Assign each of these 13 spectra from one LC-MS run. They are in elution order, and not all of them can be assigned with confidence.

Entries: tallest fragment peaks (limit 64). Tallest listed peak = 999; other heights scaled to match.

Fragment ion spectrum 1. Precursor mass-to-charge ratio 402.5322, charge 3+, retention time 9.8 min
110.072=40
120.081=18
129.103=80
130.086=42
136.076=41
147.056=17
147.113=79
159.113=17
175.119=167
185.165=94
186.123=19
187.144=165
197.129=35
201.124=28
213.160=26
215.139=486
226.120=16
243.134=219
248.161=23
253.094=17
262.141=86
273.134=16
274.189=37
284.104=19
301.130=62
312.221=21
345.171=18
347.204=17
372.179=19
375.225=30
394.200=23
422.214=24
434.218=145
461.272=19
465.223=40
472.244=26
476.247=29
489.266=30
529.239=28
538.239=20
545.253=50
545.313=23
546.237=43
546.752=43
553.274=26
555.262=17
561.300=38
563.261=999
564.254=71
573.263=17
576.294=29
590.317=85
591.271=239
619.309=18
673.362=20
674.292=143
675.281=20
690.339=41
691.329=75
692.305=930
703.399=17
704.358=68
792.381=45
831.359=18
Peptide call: LYHDSTNIDK
Estimated probability: 0.90
Calculated mass: 1204.5724 Da; Precursor error: +1.9 ppm; Backbone bonds with an ion: 9 of 9; Taxon: Mus musculus; Measured neutral mass: 1204.575 Da
Ion assignments: 147.113 -> y1 | 262.141 -> y2 | 375.225 -> y3 | 489.266 -> y4 | 590.317 -> y5 | 792.381 -> y7 | 465.223 -> y8^2 | 546.752 -> y9^2 | 529.239 -> b4 | 831.359 -> b7 | 129.103 -> y1-18 | 130.086 -> y1-17 | 472.244 -> y4-17 | 538.239 -> y9-17^2 | 110.072 -> H immonium | 136.076 -> Y immonium

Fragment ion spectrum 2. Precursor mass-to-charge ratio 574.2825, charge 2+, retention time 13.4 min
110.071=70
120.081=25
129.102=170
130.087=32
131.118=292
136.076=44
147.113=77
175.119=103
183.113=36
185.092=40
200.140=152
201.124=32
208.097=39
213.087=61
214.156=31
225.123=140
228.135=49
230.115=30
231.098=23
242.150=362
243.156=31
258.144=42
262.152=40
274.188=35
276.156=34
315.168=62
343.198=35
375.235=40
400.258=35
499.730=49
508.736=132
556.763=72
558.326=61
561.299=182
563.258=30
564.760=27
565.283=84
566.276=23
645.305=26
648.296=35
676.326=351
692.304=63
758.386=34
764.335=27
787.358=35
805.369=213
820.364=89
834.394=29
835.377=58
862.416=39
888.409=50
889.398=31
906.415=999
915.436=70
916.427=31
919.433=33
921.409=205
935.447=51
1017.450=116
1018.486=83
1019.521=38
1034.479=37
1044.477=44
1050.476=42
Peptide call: LQAANDSIC[+57.0215]R
Estimated probability: 0.99
Calculated mass: 1146.5452 Da; Precursor error: +4.6 ppm; Backbone bonds with an ion: 5 of 9; Taxon: Mus musculus; Measured neutral mass: 1146.550 Da
Ion assignments: 175.119 -> y1 | 764.335 -> y6 | 835.377 -> y7 | 906.415 -> y8 | 1034.479 -> y9 | 242.150 -> b2 | 888.409 -> y8-18 | 889.398 -> y8-17 | 1017.450 -> y9-17 | 508.736 -> y9-18^2 | 225.123 -> b2-17 | 214.156 -> a2 | 565.283 -> p-18^2
Probably co-isolated: NLTQEEMQR/2 at m/z 574.77, with 228.135 -> b2 | 563.258 -> y4 | 692.304 -> y5 | 820.364 -> y6 | 921.409 -> y7

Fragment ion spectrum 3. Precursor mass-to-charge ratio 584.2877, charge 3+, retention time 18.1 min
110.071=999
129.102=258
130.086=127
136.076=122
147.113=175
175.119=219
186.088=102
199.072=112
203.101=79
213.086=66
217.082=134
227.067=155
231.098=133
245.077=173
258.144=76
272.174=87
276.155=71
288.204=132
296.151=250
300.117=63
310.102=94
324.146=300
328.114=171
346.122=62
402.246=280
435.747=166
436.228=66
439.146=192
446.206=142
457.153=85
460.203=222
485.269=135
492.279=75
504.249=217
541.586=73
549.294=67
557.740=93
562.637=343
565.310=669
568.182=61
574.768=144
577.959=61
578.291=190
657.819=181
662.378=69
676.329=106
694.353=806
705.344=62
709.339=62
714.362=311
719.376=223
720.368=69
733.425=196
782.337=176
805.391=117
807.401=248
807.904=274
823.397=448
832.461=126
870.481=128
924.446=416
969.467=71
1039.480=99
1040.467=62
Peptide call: HWIGC[+57.0215]GAHLSKPMEK
Estimated probability: 0.99
Calculated mass: 1749.8443 Da; Precursor error: -1.7 ppm; Backbone bonds with an ion: 10 of 14; Taxon: Mus musculus; Measured neutral mass: 1749.841 Da
Ion assignments: 147.113 -> y1 | 276.155 -> y2 | 504.249 -> y4 | 719.376 -> y6 | 832.461 -> y7 | 485.269 -> y8^2 | 549.294 -> y10^2 | 657.819 -> y12^2 | 714.362 -> y13^2 | 807.401 -> y14^2 | 324.146 -> b2 | 782.337 -> b7 | 460.203 -> b8^2 | 129.102 -> y1-18 | 130.086 -> y1-17 | 258.144 -> y2-18 | 296.151 -> a2 | 578.291 -> p-18^3 | 110.071 -> H immonium | 807.904 -> y14^2 13C
Probably co-isolated: EDTEEYNLR/2 at m/z 584.76, with 175.119 -> y1 | 245.077 -> b2 | 288.204 -> y2 | 346.122 -> b3 | 402.246 -> y3 | 565.310 -> y4 | 694.353 -> y5 | 823.397 -> y6 | 924.446 -> y7

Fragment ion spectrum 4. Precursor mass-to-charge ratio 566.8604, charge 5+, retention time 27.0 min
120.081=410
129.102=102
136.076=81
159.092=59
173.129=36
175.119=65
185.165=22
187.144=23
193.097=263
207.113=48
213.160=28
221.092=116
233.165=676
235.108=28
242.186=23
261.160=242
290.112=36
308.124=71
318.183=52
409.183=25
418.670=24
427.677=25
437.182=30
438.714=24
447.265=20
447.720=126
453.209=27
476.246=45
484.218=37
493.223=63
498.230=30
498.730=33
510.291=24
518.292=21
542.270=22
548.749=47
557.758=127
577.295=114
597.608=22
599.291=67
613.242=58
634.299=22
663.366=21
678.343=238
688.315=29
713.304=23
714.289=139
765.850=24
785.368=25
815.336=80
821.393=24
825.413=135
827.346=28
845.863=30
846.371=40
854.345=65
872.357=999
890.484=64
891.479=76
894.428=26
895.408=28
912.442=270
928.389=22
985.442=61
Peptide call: FNAHGDANTIVC[+57.0215]NTKEDGTWGTEHR
Estimated probability: 0.90
Calculated mass: 2829.2525 Da; Precursor error: +4.6 ppm; Backbone bonds with an ion: 10 of 24; Taxon: Mus musculus; Measured neutral mass: 2829.266 Da
Ion assignments: 175.119 -> y1 | 542.270 -> y4 | 599.291 -> y5 | 785.368 -> y6 | 765.850 -> y13^2 | 845.863 -> y14^2 | 895.408 -> y15^2 | 713.304 -> b7 | 827.346 -> b8 | 928.389 -> b9 | 120.081 -> F immonium | 159.092 -> W immonium | 846.371 -> y14^2 13C
Probably co-isolated: FLGTTC[+57.0215]YDR/2 at m/z 566.76, with 261.160 -> b2 | 318.183 -> b3 | 453.209 -> y3 | 613.242 -> y4 | 714.289 -> y5 | 815.336 -> y6 | 872.357 -> y7 | 985.442 -> y8

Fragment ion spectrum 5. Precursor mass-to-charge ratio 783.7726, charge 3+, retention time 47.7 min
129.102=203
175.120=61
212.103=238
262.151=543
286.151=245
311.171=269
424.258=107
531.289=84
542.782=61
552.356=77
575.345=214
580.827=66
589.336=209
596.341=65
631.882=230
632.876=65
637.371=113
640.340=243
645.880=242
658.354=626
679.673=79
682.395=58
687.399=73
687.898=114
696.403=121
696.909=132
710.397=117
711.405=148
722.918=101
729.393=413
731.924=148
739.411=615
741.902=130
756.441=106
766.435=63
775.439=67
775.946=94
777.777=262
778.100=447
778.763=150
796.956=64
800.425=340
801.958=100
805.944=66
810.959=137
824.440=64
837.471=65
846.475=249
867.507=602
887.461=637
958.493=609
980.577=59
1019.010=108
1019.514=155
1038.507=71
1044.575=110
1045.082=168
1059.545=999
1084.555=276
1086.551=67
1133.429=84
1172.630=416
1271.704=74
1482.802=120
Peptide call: REPGSIVKPNVLTASAAPLADSR
Estimated probability: 0.99
Calculated mass: 2348.2812 Da; Precursor error: +6.3 ppm; Backbone bonds with an ion: 14 of 22; Taxon: Mus musculus; Measured neutral mass: 2348.296 Da
Ion assignments: 175.120 -> y1 | 262.151 -> y2 | 658.354 -> y6 | 729.393 -> y7 | 800.425 -> y8 | 887.461 -> y9 | 958.493 -> y10 | 1059.545 -> y11 | 1172.630 -> y12 | 1271.704 -> y13 | 1482.802 -> y15 | 741.902 -> y15^2 | 805.944 -> y16^2 | 286.151 -> b2 | 640.340 -> b6 | 739.411 -> b7 | 867.507 -> b8 | 589.336 -> b11^2 | 645.880 -> b12^2 | 696.403 -> b13^2 | 731.924 -> b14^2 | 775.439 -> b15^2 | 810.959 -> b16^2 | 846.475 -> b17^2 | 1044.575 -> b21^2 | 212.103 -> b4-17^2 | 531.289 -> b10-17^2 | 580.827 -> b11-17^2 | 637.371 -> b12-17^2 | 687.399 -> b13-18^2 | 687.898 -> b13-17^2 | 722.918 -> b14-18^2 | 766.435 -> b15-18^2 | 801.958 -> b16-18^2 | 837.471 -> b17-18^2 | 778.100 -> p-17^3 | 311.171 -> int(PNV) | 424.258 -> int(PNVL) | 596.341 -> int(PNVLTA) | 696.909 -> b13^2 13C | 775.946 -> b15^2 13C | 1045.082 -> b21^2 13C

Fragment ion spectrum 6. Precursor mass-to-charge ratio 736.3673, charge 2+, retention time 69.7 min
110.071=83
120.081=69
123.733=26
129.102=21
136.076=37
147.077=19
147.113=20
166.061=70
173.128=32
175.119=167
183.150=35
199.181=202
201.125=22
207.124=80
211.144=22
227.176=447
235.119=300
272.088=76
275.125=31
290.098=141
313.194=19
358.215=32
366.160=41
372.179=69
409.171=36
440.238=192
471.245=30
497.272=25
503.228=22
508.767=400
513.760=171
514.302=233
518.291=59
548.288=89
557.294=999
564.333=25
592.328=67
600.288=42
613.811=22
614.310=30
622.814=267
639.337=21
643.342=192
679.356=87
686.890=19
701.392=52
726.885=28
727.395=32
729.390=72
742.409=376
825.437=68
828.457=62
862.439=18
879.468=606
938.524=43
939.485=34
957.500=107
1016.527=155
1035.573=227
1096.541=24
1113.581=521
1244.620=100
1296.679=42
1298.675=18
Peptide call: SSDFPLSVDTIYK
Estimated probability: 0.90
Calculated mass: 1470.7242 Da; Precursor error: -2.8 ppm; Backbone bonds with an ion: 6 of 12; Taxon: Mus musculus; Measured neutral mass: 1470.720 Da
Ion assignments: 147.113 -> y1 | 639.337 -> y5 | 825.437 -> y7 | 938.524 -> y8 | 1035.573 -> y9 | 518.291 -> y9^2 | 290.098 -> b3 | 129.102 -> y1-18 | 272.088 -> b3-18 | 147.077 -> a2 | 120.081 -> F immonium | 136.076 -> Y immonium

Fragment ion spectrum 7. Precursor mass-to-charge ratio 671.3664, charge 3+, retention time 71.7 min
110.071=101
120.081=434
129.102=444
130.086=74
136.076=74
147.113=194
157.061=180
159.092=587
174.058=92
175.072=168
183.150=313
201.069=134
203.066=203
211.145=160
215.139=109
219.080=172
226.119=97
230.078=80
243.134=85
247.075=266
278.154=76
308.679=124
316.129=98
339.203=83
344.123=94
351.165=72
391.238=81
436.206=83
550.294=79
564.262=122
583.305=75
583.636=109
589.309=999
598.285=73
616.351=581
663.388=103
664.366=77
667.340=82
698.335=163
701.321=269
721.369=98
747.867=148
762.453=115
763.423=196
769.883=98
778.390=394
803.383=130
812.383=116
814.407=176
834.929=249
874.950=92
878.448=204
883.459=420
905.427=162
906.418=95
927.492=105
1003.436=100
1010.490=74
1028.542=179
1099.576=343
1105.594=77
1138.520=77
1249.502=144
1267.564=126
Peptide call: LEPSAPVNVGNTAVFLQAGK
Estimated probability: 0.90
Calculated mass: 2011.0738 Da; Precursor error: +1.8 ppm; Backbone bonds with an ion: 5 of 19; Taxon: Mus musculus; Measured neutral mass: 2011.077 Da
Ion assignments: 147.113 -> y1 | 663.388 -> y6 | 762.453 -> y7 | 1105.594 -> y11 | 243.134 -> b2 | 129.102 -> y1-18 | 130.086 -> y1-17 | 215.139 -> a2 | 120.081 -> F immonium
Probably co-isolated: SDWEVKEEMDFPQLMK/3 at m/z 671.31, with 203.066 -> b2 | 278.154 -> y2 | 391.238 -> y3 | 616.351 -> y5 | 763.423 -> y6 | 878.448 -> y7 | 1003.436 -> b8 | 1249.502 -> b10 | 1267.564 -> y10

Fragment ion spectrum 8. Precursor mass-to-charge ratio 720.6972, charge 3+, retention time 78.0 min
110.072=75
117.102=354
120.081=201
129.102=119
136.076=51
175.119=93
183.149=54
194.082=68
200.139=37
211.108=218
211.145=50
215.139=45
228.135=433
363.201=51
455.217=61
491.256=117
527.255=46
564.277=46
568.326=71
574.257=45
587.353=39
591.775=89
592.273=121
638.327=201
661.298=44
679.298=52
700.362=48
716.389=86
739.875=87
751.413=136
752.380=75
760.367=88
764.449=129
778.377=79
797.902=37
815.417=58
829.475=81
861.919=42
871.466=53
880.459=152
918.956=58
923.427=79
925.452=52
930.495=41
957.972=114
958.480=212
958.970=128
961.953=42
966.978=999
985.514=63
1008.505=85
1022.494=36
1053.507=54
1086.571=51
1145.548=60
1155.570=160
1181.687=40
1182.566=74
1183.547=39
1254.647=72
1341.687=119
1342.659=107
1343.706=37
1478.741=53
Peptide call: VQPLEDHSVFQELFQTSR
Estimated probability: 0.99
Calculated mass: 2159.0647 Da; Precursor error: +2.3 ppm; Backbone bonds with an ion: 13 of 17; Taxon: Mus musculus; Measured neutral mass: 2159.070 Da
Ion assignments: 175.119 -> y1 | 363.201 -> y3 | 491.256 -> y4 | 638.327 -> y5 | 751.413 -> y6 | 880.459 -> y7 | 1008.505 -> y8 | 1155.570 -> y9 | 1254.647 -> y10 | 1341.687 -> y11 | 1478.741 -> y12 | 739.875 -> y12^2 | 861.919 -> y14^2 | 966.978 -> y16^2 | 228.135 -> b2 | 957.972 -> y16-18^2 | 958.480 -> y16-17^2 | 1022.494 -> y17-17^2 | 211.108 -> b2-17 | 200.139 -> a2 | 183.149 -> int(PL-28) | 211.145 -> int(PL) | 455.217 -> int(PLED) | 592.273 -> int(PLEDH) | 110.072 -> H immonium | 120.081 -> F immonium
Probably co-isolated: FIAHVPVPSQQEIEEALVR/3 at m/z 721.39, with 568.326 -> b5 | 587.353 -> y5 | 764.449 -> b7 | 829.475 -> y7

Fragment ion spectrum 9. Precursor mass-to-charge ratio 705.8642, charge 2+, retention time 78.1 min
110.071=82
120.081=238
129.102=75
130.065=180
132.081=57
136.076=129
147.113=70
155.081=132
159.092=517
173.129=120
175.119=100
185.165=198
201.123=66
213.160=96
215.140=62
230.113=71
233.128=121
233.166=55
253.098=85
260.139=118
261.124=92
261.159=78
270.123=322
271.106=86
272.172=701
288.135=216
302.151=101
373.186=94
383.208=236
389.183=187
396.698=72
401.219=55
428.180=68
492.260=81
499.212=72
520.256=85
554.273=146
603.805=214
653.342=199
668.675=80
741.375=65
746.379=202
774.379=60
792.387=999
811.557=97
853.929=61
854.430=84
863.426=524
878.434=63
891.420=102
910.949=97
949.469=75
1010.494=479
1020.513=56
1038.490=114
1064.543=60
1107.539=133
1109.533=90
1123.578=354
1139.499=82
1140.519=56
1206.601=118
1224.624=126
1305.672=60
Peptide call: QVSTVVC[+57.0215]VHEPR
Estimated probability: 0.45
Other candidates: something else (prob. 0.55)
Measured neutral mass: 1409.714 Da
Ion assignments: 175.119 -> y1 | 272.172 -> y2 | 401.219 -> y3 | 774.379 -> b7 | 1010.494 -> b9 | 383.208 -> y3-18 | 520.256 -> y4-18 | 878.434 -> y7-18 | 110.071 -> H immonium

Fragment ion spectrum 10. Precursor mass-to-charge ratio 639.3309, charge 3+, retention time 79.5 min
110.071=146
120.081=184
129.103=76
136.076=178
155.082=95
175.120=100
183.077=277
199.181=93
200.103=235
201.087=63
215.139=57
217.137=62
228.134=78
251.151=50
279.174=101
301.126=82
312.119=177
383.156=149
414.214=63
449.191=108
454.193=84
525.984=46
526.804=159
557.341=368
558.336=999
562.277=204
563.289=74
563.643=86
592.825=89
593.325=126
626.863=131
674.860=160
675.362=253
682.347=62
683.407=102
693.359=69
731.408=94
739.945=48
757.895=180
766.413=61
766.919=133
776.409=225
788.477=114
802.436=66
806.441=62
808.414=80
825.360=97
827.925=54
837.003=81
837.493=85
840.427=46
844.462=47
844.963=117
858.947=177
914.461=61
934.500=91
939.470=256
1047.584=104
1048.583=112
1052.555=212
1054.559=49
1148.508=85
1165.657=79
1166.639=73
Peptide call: AQTTPDHLLYTLLNC[+57.0215]R
Estimated probability: 0.99
Calculated mass: 1914.9622 Da; Precursor error: +4.5 ppm; Backbone bonds with an ion: 11 of 15; Taxon: Mus musculus; Measured neutral mass: 1914.971 Da
Ion assignments: 175.120 -> y1 | 449.191 -> y3 | 562.277 -> y4 | 675.362 -> y5 | 776.409 -> y6 | 939.470 -> y7 | 1052.555 -> y8 | 1165.657 -> y9 | 757.895 -> y12^2 | 808.414 -> y13^2 | 858.947 -> y14^2 | 200.103 -> b2 | 914.461 -> y15-17^2 | 183.077 -> b2-17 | 110.071 -> H immonium | 136.076 -> Y immonium

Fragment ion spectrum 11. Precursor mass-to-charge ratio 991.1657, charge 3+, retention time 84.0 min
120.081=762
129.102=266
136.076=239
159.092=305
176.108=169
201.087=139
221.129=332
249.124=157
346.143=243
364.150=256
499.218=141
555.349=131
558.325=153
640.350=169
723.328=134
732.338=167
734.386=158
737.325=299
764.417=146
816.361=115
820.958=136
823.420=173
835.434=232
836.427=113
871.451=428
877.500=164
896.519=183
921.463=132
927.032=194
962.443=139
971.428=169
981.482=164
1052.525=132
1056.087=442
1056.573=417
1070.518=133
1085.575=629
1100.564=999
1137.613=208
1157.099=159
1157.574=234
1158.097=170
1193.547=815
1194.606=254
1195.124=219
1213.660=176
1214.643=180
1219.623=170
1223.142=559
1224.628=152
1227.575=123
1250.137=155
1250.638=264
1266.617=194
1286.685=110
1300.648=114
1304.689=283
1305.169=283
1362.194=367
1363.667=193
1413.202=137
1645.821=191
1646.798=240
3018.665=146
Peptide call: FTDYGNYEEVLLSNIKPVQTEAWVR
Estimated probability: 0.90
Calculated mass: 2970.4763 Da; Precursor error: -0.4 ppm; Backbone bonds with an ion: 11 of 24; Taxon: Mus musculus; Measured neutral mass: 2970.475 Da
Ion assignments: 1085.575 -> y9 | 1213.660 -> y10 | 764.417 -> y13^2 | 820.958 -> y14^2 | 877.500 -> y15^2 | 927.032 -> y16^2 | 1056.087 -> y18^2 | 1137.613 -> y19^2 | 1223.142 -> y21^2 | 1304.689 -> y22^2 | 1362.194 -> y23^2 | 249.124 -> b2 | 364.150 -> b3 | 871.451 -> y7-18 | 1214.643 -> y21-17^2 | 346.143 -> b3-18 | 221.129 -> a2 | 120.081 -> F immonium | 136.076 -> Y immonium | 159.092 -> W immonium

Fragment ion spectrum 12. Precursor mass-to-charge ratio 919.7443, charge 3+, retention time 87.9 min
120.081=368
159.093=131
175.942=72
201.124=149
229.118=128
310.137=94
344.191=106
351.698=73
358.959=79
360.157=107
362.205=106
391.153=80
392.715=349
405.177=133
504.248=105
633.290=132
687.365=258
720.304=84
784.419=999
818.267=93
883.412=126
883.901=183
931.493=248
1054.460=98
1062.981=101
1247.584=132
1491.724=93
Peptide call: DLFGAEPFDPFNC[+57.0215]GSGDFPPDIQSK
Estimated probability: 0.90
Calculated mass: 2756.2064 Da; Precursor error: +1.7 ppm; Backbone bonds with an ion: 9 of 24; Taxon: Mus musculus; Measured neutral mass: 2756.211 Da
Ion assignments: 362.205 -> y3 | 687.365 -> y6 | 344.191 -> y6^2 | 784.419 -> y7 | 392.715 -> y7^2 | 931.493 -> y8 | 1247.584 -> y12 | 883.412 -> y16^2 | 1062.981 -> y19^2 | 229.118 -> b2 | 504.248 -> b5 | 633.290 -> b6 | 1054.460 -> y19-17^2 | 201.124 -> a2 | 360.157 -> int(PFD) | 405.177 -> int(FGAE) | 120.081 -> F immonium

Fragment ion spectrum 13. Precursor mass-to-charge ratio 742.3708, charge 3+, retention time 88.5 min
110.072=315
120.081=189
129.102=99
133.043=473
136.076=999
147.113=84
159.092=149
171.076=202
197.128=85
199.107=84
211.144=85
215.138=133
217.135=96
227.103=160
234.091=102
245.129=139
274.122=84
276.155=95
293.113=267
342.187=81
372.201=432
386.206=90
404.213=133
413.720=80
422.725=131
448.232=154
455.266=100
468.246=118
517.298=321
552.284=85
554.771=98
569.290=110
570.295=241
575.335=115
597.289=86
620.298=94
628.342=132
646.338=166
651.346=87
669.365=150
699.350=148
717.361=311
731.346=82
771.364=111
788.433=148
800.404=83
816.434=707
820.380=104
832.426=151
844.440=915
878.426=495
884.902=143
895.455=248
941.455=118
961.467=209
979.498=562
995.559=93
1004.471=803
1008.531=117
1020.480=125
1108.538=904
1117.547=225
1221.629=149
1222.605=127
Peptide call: FPLMLDVYELC[+57.0215]TPELQEK
Estimated probability: 0.99
Calculated mass: 2224.0796 Da; Precursor error: +4.9 ppm; Backbone bonds with an ion: 13 of 17; Taxon: Mus musculus; Measured neutral mass: 2224.091 Da
Ion assignments: 147.113 -> y1 | 276.155 -> y2 | 404.213 -> y3 | 517.298 -> y4 | 646.338 -> y5 | 372.201 -> y6^2 | 844.440 -> y7 | 422.725 -> y7^2 | 1004.471 -> y8 | 1117.547 -> y9 | 245.129 -> b2 | 717.361 -> b6 | 816.434 -> b7 | 979.498 -> b8 | 1108.538 -> b9 | 1221.629 -> b10 | 129.102 -> y1-18 | 386.206 -> y3-18 | 413.720 -> y7-18^2 | 699.350 -> b6-18 | 217.135 -> a2 | 788.433 -> a7 | 199.107 -> int(TP) | 211.144 -> int(PL) | 227.103 -> int(PE) | 274.122 -> int(LC[+57.0215]) | 293.113 -> int(YE) | 342.187 -> int(PLM) | 455.266 -> int(PLML) | 468.246 -> int(PELQ) | 570.295 -> int(PLMLD) | 597.289 -> int(PELQE) | 669.365 -> int(PLMLDV) | 120.081 -> F immonium | 133.043 -> C(cam) immonium | 136.076 -> Y immonium

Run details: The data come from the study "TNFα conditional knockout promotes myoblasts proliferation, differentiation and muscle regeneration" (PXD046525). This sample is of Mus musculus origin. Nuclear/cytoplasmic protein kit extraction, sonication, acetone precipitation, trypsin digestion, DTT/IAA; nanoLC (EASY-nLC 1200, 25 cm C18, 90 min gradient) on Orbitrap Exploris 480 with FAIMS (-45/-65 V), DDA top-25 HCD. Sample conditions: material: primary myoblasts; genotype: floxed control (Tnf flox); time: 2 days differentiation; extract: nuclear protein fraction. Proteolytic enzyme: trypsin. Run on Orbitrap Exploris 480, fragmented with HCD.